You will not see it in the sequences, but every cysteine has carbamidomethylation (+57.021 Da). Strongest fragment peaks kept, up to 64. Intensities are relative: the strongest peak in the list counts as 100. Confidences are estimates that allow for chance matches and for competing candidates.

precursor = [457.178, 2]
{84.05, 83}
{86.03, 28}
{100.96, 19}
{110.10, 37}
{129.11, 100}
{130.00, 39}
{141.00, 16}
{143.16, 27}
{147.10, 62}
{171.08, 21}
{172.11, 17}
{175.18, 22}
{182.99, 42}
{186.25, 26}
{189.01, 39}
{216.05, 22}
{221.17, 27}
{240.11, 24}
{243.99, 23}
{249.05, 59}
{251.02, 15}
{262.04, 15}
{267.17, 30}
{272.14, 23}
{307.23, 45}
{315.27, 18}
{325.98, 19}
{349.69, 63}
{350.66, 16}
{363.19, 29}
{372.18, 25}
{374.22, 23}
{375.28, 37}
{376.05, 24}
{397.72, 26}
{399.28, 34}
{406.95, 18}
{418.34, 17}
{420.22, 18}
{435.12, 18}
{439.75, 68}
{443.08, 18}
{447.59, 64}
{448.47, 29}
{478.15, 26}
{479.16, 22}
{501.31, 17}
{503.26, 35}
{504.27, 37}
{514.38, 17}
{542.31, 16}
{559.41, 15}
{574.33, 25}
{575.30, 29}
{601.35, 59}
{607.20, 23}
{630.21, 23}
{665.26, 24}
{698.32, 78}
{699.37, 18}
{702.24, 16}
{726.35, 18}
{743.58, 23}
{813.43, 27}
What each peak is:
- 147.10: y1 +K
- 307.23: y2 +C
- 665.26: y5 +NDE
- 249.05: b2 +(pyro)-QH
- 363.19: b3 +N
- 478.15: b4 +D
- 607.20: b5 +E
- 129.11: y1-H2O
- 84.05: a1
- 221.17: a2
- 110.10: imm H
Candidate: (pyro)-QHNDECK
Probability correct: 0.95
Not ruled out: none in contention
Modifications: cyclisation to pyroglutamate on the N-terminus
Calculated monoisotopic mass: 912.3396 Da
Bond coverage: 5 of 6
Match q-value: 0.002
Source protein: Flap endonuclease 1 (FEN1, P39748)
Protein positions: 136-142
Species: Homo sapiens
Observed mass: 912.341 Da

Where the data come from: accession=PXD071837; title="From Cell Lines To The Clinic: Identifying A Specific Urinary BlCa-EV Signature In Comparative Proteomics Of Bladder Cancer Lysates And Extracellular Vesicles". Organism(s): Homo sapiens. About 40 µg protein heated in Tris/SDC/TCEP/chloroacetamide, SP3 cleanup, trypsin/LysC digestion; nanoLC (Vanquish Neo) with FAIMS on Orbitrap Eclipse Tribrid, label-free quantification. Proteins were proteolysed with trypsin. Fragmentation by HCD; spectra measured on Orbitrap Eclipse. Fragment masses are of low resolution, good to about 0.5 m/z.